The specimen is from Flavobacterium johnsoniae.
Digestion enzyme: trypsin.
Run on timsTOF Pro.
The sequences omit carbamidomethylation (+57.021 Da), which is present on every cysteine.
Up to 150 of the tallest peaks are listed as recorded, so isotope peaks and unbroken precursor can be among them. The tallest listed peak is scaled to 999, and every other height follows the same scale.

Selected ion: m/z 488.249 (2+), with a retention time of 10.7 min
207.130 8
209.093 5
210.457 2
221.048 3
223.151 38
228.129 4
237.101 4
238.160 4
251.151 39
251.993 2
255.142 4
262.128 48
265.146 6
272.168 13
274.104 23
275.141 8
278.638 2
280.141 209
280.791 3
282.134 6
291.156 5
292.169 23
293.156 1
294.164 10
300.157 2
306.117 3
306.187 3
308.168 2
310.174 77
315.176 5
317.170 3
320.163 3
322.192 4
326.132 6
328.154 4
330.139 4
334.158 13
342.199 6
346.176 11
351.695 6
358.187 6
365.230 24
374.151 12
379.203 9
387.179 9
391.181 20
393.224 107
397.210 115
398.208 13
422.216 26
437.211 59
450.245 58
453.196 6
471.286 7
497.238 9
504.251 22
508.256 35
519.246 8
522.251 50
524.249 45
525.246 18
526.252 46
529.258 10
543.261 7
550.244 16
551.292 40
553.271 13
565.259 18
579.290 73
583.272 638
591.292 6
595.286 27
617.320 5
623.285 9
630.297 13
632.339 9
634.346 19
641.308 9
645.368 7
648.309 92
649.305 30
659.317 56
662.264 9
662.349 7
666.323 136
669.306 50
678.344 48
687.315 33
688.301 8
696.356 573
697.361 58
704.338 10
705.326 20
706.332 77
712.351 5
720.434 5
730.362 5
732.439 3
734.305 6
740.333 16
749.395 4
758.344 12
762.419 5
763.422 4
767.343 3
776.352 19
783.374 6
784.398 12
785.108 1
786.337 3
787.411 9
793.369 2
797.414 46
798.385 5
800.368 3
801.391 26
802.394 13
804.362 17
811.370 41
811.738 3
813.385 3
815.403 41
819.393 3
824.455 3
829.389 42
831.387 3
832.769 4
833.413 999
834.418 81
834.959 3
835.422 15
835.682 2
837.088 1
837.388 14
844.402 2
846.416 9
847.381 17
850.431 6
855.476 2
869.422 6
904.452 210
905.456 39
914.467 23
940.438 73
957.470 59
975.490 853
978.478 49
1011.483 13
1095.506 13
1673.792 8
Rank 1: AAHIGESYK (prob. 99%)
Mods: none | Chemical formula: C43H66N12O14 | Explained intensity: 77% | Protein: Iron complex outermembrane recepter protein (SAMN05444388_10372, A0A1M5KGD8) | Taxon: Flavobacterium johnsoniae | Neutral mass: 974.483 Da | Residues the ladder does not order: none
Marked peaks: 310.174: y2 +YK, 397.210: y3 +S, 526.252: y4 +E, 583.272: y5 +G, 696.356: y6 +I, 833.413: y7 +H, 904.452: y8 +A, 280.141: b3 +AAH, 393.224: b4 +I, 450.245: b5 +G, 579.290: b6 +E, 666.323: b7 +S, 829.389: b8 +Y, 379.203: y3-H2O, 565.259: y5-H2O, 678.344: y6-H2O, 815.403: y7-H2O, 262.128: b3-H2O, 648.309: b7-H2O, 811.370: b8-H2O, 365.230: a4, 551.292: a6, 801.391: a8, 975.490: precursor, 251.151: internal HI, 274.104: internal GES, 300.157: internal IGE, 437.211: internal HIGE, 697.361: y6 isotope, 802.394: a8 isotope, 834.418: y7 isotope, 835.422: y7 2nd isotope, 905.456: y8 isotope